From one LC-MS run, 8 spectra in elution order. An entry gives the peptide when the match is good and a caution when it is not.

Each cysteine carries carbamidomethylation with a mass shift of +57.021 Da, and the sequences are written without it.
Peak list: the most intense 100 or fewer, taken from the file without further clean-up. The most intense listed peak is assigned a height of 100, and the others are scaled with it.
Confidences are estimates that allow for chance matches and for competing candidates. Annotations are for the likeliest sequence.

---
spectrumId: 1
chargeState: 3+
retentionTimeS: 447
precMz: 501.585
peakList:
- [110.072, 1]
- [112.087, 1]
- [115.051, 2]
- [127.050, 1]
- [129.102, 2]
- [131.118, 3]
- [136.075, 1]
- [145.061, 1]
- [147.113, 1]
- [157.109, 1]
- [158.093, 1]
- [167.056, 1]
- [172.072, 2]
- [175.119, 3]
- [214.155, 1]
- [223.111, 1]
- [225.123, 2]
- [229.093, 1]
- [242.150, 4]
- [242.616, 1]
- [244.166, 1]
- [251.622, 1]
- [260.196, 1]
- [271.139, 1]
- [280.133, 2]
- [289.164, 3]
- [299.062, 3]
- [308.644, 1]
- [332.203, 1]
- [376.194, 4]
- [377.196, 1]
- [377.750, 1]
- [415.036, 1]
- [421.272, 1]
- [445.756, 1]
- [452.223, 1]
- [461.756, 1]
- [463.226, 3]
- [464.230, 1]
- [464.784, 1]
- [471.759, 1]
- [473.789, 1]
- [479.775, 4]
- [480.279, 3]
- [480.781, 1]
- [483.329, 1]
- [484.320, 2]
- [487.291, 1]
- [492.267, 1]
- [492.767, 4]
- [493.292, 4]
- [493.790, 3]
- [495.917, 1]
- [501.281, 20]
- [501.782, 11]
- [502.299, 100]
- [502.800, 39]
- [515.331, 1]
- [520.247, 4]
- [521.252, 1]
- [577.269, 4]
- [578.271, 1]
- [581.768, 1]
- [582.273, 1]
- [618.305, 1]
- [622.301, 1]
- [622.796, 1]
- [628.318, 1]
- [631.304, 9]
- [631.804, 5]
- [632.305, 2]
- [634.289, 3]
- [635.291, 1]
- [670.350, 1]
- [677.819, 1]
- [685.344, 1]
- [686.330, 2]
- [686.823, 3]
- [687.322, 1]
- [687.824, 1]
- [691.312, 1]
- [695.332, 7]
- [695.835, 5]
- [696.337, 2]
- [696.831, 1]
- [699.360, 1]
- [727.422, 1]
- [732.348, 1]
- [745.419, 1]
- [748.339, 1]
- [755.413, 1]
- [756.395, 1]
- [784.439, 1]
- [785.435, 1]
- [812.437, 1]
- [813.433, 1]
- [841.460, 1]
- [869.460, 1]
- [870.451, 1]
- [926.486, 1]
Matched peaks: 577.269 y8, 634.289 y9 +G, 691.312 y10 +G, 748.339 y11 +G, 755.413 b8, 812.437 b9 +G, 869.460 b10 +G, 926.486 b11 +G, 699.360 b18(2+), 145.061 y2-18, 727.422 a8, 495.917 precursor-17(3+), 112.087 immonium R-17, 578.271 y8+i, 635.291 y9+i, 813.433 b9+i
Peptide candidates:
- RKPTSGAGGGGASGGAAGS (prob. 30%)

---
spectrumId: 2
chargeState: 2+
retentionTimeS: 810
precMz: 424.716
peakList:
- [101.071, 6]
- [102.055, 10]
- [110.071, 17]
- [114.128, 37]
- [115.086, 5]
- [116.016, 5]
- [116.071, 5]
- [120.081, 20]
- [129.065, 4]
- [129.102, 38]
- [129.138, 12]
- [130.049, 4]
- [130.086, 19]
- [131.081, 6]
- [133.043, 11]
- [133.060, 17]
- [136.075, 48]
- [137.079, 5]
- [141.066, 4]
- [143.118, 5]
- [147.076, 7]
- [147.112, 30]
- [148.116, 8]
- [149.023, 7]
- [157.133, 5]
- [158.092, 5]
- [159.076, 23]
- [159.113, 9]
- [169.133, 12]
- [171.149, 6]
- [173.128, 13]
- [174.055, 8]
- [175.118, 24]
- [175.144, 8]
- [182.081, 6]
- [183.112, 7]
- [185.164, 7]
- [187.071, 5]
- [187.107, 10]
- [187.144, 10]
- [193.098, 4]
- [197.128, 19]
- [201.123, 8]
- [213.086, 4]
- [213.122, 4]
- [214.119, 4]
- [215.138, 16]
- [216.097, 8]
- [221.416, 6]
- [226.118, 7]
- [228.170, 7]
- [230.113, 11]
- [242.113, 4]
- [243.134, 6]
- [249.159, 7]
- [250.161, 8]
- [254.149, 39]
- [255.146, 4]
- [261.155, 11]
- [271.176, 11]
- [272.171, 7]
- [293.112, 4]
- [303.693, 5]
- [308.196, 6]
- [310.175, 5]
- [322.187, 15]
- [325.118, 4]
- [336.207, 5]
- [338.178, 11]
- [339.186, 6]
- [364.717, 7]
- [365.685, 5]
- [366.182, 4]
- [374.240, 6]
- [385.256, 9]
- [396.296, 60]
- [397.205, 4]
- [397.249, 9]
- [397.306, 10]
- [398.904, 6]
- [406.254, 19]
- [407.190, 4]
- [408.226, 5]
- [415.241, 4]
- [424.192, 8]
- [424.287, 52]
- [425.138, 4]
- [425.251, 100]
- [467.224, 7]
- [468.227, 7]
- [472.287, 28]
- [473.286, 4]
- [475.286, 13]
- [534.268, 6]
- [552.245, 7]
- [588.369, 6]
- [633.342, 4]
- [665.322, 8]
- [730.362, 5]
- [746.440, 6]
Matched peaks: 147.112 y1 +K, 310.175 y2 +Y, 397.205 y3 +S, 534.268 y4 +H, 633.342 y5 +V, 216.097 b2 +TN, 129.102 y1-18, 130.086 y1-17, 110.071 immonium H, 136.075 immonium Y, 137.079 immonium Y+i, 148.116 y1+i
Peptide candidates:
- TNVHSYK (prob. 80%)

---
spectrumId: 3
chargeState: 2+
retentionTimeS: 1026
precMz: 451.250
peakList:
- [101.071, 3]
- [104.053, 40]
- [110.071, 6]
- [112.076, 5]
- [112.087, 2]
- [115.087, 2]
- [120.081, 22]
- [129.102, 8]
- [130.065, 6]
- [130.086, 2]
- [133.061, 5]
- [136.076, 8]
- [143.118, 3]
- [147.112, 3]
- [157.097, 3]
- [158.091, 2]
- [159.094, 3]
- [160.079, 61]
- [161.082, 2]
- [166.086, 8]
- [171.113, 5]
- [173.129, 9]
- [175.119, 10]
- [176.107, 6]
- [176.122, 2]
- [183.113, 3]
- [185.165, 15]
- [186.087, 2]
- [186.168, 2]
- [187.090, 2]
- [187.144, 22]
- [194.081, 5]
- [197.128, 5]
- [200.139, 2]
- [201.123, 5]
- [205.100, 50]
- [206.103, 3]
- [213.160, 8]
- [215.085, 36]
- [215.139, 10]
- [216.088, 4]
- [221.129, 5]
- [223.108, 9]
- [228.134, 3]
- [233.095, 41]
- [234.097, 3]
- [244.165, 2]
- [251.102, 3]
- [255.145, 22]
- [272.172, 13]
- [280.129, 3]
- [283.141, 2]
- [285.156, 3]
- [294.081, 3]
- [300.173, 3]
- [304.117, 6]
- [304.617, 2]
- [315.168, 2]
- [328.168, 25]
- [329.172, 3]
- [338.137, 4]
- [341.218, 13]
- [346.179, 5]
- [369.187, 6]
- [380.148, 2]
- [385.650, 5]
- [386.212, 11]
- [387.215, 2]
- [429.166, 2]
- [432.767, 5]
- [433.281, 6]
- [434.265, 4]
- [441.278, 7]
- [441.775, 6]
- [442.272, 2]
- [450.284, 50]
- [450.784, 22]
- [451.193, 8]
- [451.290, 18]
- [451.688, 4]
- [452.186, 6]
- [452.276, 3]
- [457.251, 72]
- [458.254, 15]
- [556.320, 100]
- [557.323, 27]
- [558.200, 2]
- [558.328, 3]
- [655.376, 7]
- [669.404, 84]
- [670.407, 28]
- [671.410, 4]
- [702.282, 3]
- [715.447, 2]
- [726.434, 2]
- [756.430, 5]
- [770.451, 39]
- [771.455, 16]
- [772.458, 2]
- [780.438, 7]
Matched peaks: 175.119 y1 +R, 272.172 y2 +P, 386.212 y3 +N, 457.251 y4 +A, 556.320 y5 +V, 669.404 y6 +I, 770.451 y7 +T, 233.095 b2 +MT, 346.179 b3 +I, 158.091 y1-17, 255.145 y2-17, 369.187 y3-17, 215.085 b2-18, 328.168 b3-18, 205.100 a2, 143.118 int. VA-28, 171.113 int. VA, 185.165 int. IV-28, 186.087 int. AN, 187.144 int. TI-28, 197.128 int. TI-18, 213.160 int. IV, 215.139 int. TI, 283.141 int. ANP, 285.156 int. VAN, 104.053 immonium M, 112.087 immonium R-17, 176.122 y1+i, 186.168 int. IV-28+i, 206.103 a2+i, 216.088 b2-18+i, 234.097 b2+i, 329.172 b3-18+i, 387.215 y3+i, 458.254 y4+i, 557.323 y5+i, 558.328 y5+2i, 670.407 y6+i, 671.410 y6+2i, 771.455 y7+i, 772.458 y7+2i
Peptide candidates:
- MTIVANPR (prob. 99%)
Monoisotopic mass: 900.4851 Da

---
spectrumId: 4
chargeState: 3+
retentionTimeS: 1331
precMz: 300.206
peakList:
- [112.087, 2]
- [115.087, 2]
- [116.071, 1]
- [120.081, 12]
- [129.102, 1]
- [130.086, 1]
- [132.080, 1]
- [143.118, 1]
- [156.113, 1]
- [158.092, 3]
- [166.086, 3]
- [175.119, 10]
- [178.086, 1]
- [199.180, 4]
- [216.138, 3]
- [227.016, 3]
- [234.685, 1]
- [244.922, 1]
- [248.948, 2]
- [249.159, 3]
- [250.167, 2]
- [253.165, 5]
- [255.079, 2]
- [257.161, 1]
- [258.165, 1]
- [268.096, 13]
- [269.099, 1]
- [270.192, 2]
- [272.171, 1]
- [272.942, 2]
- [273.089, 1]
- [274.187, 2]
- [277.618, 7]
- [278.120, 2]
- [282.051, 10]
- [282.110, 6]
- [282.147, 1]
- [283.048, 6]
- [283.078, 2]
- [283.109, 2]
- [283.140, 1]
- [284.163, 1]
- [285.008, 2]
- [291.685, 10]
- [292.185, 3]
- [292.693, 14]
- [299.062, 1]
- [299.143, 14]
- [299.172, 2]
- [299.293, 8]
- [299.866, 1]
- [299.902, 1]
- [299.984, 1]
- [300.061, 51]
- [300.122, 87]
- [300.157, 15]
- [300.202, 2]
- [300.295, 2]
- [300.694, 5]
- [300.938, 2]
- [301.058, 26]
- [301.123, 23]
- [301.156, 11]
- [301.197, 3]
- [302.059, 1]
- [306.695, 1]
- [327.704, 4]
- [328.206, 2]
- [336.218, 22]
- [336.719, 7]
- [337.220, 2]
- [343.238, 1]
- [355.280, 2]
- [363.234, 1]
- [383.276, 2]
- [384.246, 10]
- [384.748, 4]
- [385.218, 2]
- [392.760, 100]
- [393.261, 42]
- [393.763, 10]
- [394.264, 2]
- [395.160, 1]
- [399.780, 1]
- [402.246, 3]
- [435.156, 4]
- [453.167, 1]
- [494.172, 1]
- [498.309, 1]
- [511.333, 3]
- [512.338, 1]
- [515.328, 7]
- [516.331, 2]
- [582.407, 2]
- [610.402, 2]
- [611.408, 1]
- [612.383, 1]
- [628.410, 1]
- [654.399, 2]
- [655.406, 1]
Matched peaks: no assignments
Peptide candidates: unknown

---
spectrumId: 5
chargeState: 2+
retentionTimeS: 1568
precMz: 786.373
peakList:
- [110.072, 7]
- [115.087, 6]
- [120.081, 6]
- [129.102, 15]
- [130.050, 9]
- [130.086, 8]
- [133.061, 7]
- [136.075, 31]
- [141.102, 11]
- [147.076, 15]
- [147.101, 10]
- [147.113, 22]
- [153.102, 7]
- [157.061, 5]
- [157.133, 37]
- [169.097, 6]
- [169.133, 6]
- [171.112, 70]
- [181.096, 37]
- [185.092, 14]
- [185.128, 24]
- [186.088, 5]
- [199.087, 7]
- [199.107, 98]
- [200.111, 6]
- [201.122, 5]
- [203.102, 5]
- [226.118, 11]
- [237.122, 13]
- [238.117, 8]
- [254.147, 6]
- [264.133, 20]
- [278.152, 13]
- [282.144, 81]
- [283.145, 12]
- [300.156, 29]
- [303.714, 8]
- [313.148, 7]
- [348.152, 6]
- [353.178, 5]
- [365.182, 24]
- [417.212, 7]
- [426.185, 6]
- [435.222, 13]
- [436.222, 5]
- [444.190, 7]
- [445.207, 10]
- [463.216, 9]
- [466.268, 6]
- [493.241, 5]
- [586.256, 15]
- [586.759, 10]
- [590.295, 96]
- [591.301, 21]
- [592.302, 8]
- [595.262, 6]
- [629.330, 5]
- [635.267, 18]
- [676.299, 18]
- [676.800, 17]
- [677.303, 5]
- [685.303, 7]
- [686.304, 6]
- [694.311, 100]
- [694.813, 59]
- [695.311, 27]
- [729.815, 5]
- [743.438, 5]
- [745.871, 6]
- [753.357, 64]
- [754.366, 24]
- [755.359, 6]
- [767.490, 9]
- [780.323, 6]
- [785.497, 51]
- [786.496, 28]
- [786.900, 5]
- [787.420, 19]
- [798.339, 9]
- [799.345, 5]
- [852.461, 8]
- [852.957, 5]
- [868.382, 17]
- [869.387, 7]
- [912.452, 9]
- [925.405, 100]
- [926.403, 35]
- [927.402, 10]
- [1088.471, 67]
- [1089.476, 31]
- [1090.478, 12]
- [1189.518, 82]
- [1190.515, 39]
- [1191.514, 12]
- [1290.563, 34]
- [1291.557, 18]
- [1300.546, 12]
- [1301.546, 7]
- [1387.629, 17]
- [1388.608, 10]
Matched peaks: 147.113 y1 +K, 278.152 y2 +M, 365.182 y3 +S, 493.241 y4 +Q, 590.295 y5 +P, 753.357 y6 +Y, 868.382 y7 +D, 925.405 y8 +G, 1088.471 y9 +Y, 1189.518 y10 +T, 595.262 y10(2+), 1290.563 y11 +T, 1387.629 y12 +P, 694.311 y12(2+), 185.128 b2 +LA, 129.102 y1-18, 130.086 y1-17, 426.185 y7-17(2+), 586.256 y10-18(2+), 685.303 y12-18(2+), 466.268 b5-18, 629.330 b6-18, 157.133 a2, 141.102 int. AP-28, 169.097 int. AP, 171.112 int. PT-28, 181.096 int. PT-18, 185.092 int. TT-18, 199.107 int. PT, 203.102 int. TT, 226.118 int. PQ, 282.144 int. PTT-18, 300.156 int. PTT, 313.148 int. PQS, 444.190 int. PQSM, 463.216 int. PTTY, 635.267 int. PTTYGD, 136.075 immonium Y, 200.111 int. PT+i, 283.145 int. PTT-18+i, 586.759 y10-18(2+)+i, 591.301 y5+i, 592.302 y5+2i, 694.813 y12(2+)+i, 695.311 y12(2+)+2i, 754.366 y6+i, 869.387 y7+i, 926.403 y8+i, 927.402 y8+2i, 1089.476 y9+i, 1090.478 y9+2i, 1190.515 y10+i, 1191.514 y10+2i, 1291.557 y11+i
Peptide candidates:
- LAPTTYGDYPQSMK (prob. 99%)
Monoisotopic mass: 1570.7337 Da

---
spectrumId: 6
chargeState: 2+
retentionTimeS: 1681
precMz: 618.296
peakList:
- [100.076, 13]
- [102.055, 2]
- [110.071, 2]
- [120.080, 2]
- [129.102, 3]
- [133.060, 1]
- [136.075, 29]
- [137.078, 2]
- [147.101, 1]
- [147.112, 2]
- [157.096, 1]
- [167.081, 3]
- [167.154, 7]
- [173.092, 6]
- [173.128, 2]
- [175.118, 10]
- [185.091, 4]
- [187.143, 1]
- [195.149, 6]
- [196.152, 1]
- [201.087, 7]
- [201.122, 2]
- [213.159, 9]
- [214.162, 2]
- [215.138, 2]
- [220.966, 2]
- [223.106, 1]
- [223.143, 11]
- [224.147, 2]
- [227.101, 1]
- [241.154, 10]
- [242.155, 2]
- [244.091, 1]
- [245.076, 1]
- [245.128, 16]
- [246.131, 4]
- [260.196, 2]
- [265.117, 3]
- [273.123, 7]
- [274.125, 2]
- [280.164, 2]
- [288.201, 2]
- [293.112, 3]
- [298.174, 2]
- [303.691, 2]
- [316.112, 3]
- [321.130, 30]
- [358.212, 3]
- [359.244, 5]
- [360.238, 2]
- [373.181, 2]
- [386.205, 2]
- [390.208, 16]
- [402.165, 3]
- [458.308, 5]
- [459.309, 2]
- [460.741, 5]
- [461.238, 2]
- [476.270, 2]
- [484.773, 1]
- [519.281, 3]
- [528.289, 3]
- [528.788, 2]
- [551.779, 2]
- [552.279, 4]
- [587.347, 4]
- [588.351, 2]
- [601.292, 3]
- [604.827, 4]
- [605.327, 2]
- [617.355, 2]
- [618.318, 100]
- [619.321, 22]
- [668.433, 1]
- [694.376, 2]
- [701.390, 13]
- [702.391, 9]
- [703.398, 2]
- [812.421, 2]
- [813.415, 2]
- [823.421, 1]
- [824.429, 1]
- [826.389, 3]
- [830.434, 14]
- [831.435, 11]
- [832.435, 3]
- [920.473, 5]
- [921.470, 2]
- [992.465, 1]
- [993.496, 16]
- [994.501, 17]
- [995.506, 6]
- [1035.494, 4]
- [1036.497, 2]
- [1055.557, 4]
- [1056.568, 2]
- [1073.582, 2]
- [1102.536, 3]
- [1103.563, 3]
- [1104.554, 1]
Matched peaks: 147.112 y1 +K, 260.196 y2 +L, 476.270 y4 +SE, 694.376 y6 +AF, 823.421 y7 +E, 920.473 y8 +P, 460.741 y8(2+), 1035.494 y9 +D, 201.087 b2 +AE, 316.112 b3 +D, 129.102 y1-18, 173.092 a2, 102.055 immonium E, 120.080 immonium F, 824.429 y7+i, 921.470 y8+i, 1036.497 y9+i
Peptide candidates:
- AEDPEAFSELK (prob. 90%)
Monoisotopic mass: 1234.5717 Da

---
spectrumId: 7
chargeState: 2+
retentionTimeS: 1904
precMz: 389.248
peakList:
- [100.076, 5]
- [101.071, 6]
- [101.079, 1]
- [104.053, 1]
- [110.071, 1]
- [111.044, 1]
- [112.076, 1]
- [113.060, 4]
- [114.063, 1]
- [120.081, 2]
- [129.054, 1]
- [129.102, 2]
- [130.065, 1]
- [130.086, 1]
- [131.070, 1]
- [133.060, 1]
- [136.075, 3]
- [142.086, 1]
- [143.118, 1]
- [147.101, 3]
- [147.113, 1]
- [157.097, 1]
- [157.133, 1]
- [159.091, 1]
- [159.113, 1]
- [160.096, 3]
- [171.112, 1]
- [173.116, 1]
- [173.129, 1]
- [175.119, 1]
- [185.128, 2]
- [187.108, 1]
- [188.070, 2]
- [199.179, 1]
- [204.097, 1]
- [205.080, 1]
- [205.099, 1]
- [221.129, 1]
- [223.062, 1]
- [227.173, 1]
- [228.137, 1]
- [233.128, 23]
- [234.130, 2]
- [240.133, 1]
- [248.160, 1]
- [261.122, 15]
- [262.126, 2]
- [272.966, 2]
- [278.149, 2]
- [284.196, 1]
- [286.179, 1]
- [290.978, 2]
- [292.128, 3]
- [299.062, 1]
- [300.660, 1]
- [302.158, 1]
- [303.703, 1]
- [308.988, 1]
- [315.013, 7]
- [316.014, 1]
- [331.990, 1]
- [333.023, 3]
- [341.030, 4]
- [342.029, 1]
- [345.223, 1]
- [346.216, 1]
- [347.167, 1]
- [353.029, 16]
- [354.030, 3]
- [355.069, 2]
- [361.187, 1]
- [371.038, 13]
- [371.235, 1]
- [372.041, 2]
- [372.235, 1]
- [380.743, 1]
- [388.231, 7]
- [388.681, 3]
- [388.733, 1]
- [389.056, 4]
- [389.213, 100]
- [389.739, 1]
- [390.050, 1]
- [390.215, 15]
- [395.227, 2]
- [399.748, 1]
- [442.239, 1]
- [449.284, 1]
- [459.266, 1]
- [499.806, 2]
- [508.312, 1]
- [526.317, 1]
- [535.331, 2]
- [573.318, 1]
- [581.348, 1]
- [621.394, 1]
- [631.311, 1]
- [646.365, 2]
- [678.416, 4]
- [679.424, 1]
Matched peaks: 147.113 y1 +K, 248.160 y2 +T, 395.227 y3 +F, 508.312 y4 +I, 621.394 y5 +L, 678.416 y6 +G, 157.097 b2 +VG, 130.086 y1-17, 129.102 a2, 120.081 immonium F, 679.424 y6+i
Peptide candidates:
- VGLIFTK (prob. 90%)
Monoisotopic mass: 776.4796 Da

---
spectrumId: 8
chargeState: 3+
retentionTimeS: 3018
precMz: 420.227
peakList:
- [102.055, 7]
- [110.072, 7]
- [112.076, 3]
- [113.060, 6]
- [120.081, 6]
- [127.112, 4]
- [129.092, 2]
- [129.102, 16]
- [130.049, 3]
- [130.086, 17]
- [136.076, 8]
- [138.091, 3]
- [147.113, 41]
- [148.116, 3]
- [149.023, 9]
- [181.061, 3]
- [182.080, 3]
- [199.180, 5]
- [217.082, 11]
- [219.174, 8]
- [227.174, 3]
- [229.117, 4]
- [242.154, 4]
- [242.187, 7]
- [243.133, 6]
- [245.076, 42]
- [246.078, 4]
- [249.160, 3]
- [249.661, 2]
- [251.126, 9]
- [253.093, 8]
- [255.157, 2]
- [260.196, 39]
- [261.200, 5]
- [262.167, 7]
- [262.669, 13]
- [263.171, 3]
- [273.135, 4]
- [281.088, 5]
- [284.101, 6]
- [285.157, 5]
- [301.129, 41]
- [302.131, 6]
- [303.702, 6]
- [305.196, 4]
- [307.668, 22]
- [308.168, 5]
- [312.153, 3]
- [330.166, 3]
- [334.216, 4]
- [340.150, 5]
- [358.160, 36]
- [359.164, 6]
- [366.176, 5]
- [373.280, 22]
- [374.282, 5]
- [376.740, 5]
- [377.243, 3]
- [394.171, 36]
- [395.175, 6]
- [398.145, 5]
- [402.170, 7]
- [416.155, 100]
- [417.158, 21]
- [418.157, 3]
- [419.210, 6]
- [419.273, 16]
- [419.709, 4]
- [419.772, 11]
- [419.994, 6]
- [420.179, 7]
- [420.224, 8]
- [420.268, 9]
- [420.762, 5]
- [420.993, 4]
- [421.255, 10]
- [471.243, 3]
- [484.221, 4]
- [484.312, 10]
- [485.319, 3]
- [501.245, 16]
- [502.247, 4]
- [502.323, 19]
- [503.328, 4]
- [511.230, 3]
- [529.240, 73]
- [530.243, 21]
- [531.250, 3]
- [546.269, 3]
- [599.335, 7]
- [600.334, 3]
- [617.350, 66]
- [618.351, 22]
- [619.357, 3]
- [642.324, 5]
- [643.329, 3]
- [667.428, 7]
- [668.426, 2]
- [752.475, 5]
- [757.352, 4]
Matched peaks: 147.113 y1 +K, 260.196 y2 +L, 373.280 y3 +L, 502.323 y4 +E, 617.350 y5 +D, 301.129 b2 +YH, 416.155 b3 +D, 529.240 b4 +L, 642.324 b5 +I, 757.352 b6 +D, 129.102 y1-18, 130.086 y1-17, 242.187 y2-18, 484.312 y4-18, 599.335 y5-18, 398.145 b3-18, 511.230 b4-18, 273.135 a2, 501.245 a4, 420.224 precursor(3+), 199.180 int. LI-28, 217.082 int. DE-28, 227.174 int. LI, 229.117 int. DL, 243.133 int. EL, 245.076 int. DE, 253.093 int. HD, 340.150 int. IDE-18, 358.160 int. IDE, 366.176 int. HDL, 471.243 int. LIDE, 102.055 immonium E, 110.072 immonium H, 136.076 immonium Y, 148.116 y1+i, 246.078 int. DE+i, 261.200 y2+i, 302.131 b2+i, 359.164 int. IDE+i, 374.282 y3+i, 417.158 b3+i, 418.157 b3+2i, 485.319 y4-18+i, 502.247 a4+i, 503.328 y4+i, 530.243 b4+i, 531.250 b4+2i, 600.334 y5-18+i, 618.351 y5+i, 619.357 y5+2i, 643.329 b5+i
Peptide candidates:
- YHDLIDELLK (prob. 90%)
- YHDLIDELIK (prob. 10%)
Monoisotopic mass: 1257.6605 Da

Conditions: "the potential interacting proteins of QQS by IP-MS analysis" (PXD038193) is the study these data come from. The sample under study is from Arabidopsis thaliana. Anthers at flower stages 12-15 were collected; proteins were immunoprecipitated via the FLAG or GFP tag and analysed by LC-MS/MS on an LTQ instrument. Conditions of this sample: material: anthers; time: flower stage 12-15; genotype: wild type; extract: anti-GFP immunoprecipitation. Cleavage enzyme: trypsin. Setup: LTQ, HCD.